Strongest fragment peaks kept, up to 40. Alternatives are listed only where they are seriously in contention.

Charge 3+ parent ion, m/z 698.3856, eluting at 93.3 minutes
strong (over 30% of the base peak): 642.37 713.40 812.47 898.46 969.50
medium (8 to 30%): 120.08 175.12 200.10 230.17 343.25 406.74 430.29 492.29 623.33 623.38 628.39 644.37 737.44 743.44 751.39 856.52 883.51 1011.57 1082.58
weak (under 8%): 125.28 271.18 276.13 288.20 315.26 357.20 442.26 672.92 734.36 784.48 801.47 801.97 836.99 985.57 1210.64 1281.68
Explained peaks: 175.12 (y1 +R) | 288.20 (y2 +L) | 492.29 (y4 +GF) | 623.33 (y5 +M) | 751.39 (y6 +Q) | 898.46 (y7 +F) | 969.50 (y8 +A) | 1082.58 (y9 +L) | 1210.64 (y10 +Q) | 1281.68 (y11 +A) | 343.25 (b1 +[TMT6plex]-L) | 430.29 (b2 +S) | 642.37 (b4 +PD) | 713.40 (b5 +A) | 812.47 (b6 +V) | 883.51 (b7 +A) | 1011.57 (b8 +Q) | 271.18 (y2-17) | 734.36 (y6-17) | 315.26 (a1) | 784.48 (a6) | 200.10 (internal AQ) | 276.13 (internal FQ) | 120.08 (immonium F) | 230.17 (cleaved tag)
Likeliest peptide: [TMT6plex]-LSPDAVAQLAFQMGFLR
How sure: 0.99
Elemental formula: C93[13C]4H154N23[15N]O25S
Calculated monoisotopic mass: 2092.1342 Da
Matched intensity: 77%
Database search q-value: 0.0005
Protein: Choline/carnitine acyltransferase domain-containing protein (cpt2, A0A8C4Z667)
Location: 467-483
Protein's organism: Gadus morhua
Observed mass: 2092.135 Da
Order not fixed by the main ion series: P3-D4, G14-F15
Probable co-eluting peptide: [TMT6plex]-IIGDPYK[TMT6plex]VEQAMELVNEILR, charge 4, m/z 697.90; its peaks: 628.39 (b4) | 644.37 (y5) | 743.44 (y6) | 856.52 (y7) | 985.57 (y8)

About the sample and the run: The sample analysed here came from Gadus morhua. Conditions of this sample: material: liver. For digestion, trypsin was used. Measured on Q Exactive (HCD).